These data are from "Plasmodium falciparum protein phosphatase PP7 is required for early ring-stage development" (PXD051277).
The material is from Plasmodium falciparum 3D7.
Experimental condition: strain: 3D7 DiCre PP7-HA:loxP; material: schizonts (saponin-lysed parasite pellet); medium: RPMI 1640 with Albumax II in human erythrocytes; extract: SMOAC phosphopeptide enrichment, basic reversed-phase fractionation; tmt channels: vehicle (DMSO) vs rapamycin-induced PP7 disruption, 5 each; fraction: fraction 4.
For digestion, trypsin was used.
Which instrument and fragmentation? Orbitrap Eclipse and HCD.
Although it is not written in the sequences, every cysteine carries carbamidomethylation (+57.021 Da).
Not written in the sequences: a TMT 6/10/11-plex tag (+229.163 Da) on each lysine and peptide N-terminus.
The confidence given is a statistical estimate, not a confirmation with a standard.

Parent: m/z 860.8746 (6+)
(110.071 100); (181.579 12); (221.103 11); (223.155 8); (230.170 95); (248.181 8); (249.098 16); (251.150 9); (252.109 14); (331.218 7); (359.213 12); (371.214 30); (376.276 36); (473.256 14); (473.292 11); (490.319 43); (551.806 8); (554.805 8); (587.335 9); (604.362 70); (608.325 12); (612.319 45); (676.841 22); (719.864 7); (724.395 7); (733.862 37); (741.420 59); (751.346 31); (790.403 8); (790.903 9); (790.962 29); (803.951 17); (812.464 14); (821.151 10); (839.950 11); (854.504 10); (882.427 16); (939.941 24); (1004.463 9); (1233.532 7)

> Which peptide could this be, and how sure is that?
ENYDKDENIS[Phospho]DDENNDDQHNNS[Phospho]DKDDDQHIHNNK - almost certain

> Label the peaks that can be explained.
110.071 is Imm-H, 223.155 is internal-HI-CO, 230.170 is intact tag, 251.150 is internal-HI, 252.109 is internal-HN, 331.218 is a(1), 359.213 is b(1), 371.214 is y(4)^2, 376.276 is y(1), 473.256 is b(2), 473.292 is y(2)-NH3, 490.319 is y(2), 551.806 is y(7)-NH3^2, 554.805 is b(5)^2, 587.335 is y(3)-NH3, 604.362 is y(3), 608.325 is a(3), 612.319 is b(6)^2, 676.841 is b(7)^2, 724.395 is y(4)-NH3, 733.862 is b(8)^2, 741.420 is y(4), 751.346 is b(4), 790.403 is b(9)^2, 790.903 is b(9)^2+i, 854.504 is y(5), 882.427 is b(11)-H3PO4^2, 939.941 is b(12)-H3PO4^2, 1004.463 is b(13)-H3PO4^2, 1233.532 is b(17)-H3PO4^2

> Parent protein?
WD repeat-containing protein (PF3D7_0725300, Q8IBJ8), residues 403 to 436.